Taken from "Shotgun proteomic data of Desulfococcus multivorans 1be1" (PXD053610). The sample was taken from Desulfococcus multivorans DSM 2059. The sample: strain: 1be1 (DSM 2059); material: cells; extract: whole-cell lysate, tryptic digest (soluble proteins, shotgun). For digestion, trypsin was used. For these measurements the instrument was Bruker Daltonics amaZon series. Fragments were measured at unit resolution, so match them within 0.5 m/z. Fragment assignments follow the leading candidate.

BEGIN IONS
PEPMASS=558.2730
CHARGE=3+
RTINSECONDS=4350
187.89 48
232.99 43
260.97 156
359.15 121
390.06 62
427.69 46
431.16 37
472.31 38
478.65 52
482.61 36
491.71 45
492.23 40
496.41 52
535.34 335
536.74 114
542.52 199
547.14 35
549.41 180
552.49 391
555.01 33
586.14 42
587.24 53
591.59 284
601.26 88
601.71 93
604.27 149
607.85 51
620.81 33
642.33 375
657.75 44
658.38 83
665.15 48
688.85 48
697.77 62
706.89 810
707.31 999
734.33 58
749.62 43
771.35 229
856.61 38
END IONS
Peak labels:
472.31 → y4
427.69 → y8(2+)
491.71 → y9(2+)
535.34 → y10(2+)
591.59 → y11(2+)
707.31 → y13(2+)
771.35 → y14(2+)
260.97 → b2
390.06 → b3
604.27 → b5
478.65 → b8(2+)
601.71 → b11(2+)
657.75 → b12(2+)
232.99 → a2
359.15 → y3 or y7(2+)
642.33 → y12(2+) or y6-H2O
552.49 → precursor-H2O(3+)
Candidates: {"MEETISQHGGMLIAR": "99%"}
Molecular formula: C69H117N21O23S2
Error: -6.0 ppm
Cleavages seen: 10 of 14
Source protein: Small ribosomal subunit protein bS6 (rpsF, S7TQL5)
Residues: 26-40